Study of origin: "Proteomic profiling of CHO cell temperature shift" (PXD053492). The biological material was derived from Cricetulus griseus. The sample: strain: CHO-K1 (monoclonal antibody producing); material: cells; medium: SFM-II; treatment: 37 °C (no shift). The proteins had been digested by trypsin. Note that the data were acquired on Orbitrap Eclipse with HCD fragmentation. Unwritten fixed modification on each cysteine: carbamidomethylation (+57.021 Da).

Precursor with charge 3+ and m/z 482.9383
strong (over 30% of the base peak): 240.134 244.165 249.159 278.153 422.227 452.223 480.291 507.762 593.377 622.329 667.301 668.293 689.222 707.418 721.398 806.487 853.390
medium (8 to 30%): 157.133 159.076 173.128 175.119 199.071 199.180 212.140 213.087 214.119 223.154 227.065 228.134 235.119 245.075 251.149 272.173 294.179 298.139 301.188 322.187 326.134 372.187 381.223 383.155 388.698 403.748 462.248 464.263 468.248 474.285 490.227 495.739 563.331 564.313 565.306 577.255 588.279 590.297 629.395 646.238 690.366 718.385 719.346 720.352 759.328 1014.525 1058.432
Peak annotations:
- b2+, 235.119
- b4+, 462.248
- b5+, 590.297
- y6+, 629.395
- b6+, 719.346
Matches:
* HPQVQEVQVVGVK (confidence 0.90)
Modified residues: none
Formula: C64H107N19O19
Mass error: -4.1 ppm
Backbone bonds with an ion: 5 of 12
Neutral mass: 1445.793 Da
Residues whose order the peaks leave open: H1-P2, Q3-V4, Q8-K13